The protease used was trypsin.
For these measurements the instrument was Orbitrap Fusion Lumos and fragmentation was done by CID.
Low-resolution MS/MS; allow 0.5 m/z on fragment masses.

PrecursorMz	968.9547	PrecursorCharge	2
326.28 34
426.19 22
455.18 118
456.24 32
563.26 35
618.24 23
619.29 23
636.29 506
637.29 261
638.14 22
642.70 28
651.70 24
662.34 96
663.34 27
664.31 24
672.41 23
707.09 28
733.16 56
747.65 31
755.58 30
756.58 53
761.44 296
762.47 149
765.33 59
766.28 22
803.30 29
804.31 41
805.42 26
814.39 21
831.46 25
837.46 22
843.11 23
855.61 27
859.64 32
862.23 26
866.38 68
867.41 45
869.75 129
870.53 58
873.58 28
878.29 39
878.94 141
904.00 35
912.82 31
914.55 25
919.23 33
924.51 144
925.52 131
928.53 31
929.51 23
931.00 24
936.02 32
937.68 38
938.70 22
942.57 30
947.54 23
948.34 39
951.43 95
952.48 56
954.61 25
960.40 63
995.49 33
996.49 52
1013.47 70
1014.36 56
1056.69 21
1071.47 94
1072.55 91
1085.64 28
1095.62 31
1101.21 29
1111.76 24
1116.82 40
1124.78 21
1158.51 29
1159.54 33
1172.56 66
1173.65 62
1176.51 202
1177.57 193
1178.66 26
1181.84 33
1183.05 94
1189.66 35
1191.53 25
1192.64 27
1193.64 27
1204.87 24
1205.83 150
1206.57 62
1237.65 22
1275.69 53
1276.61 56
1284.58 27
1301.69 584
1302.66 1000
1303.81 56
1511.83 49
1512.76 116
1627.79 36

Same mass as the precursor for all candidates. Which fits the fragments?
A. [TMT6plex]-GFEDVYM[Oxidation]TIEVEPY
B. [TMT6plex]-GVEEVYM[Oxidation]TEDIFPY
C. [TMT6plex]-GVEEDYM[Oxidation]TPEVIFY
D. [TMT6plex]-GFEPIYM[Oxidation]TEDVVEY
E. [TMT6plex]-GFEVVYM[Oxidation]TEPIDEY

E, i.e. [TMT6plex]-GFEVVYM[Oxidation]TEPIDEY. Looking at matched b and y ions, we get 3 for A, 2 for B, 1 for C, 2 for D and 15 for E.

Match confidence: 0.99
Peak assignments:
mz,ion
426.19,y3
563.26,b3
618.24,y5-H2O
636.29,y5
637.29,y5 iso1
662.34,b4
663.34,b4 iso1
761.44,b5
762.47,b5 iso1
765.33,y6
766.28,y6 iso1
866.38,y7
867.41,y7 iso1
924.51,b6
995.49,y8-H2O
1013.47,y8
1014.36,y8 iso1
1071.47,b7
1158.51,y9-H2O
1172.56,b8
1176.51,y9
1301.69,b9
1511.83,b11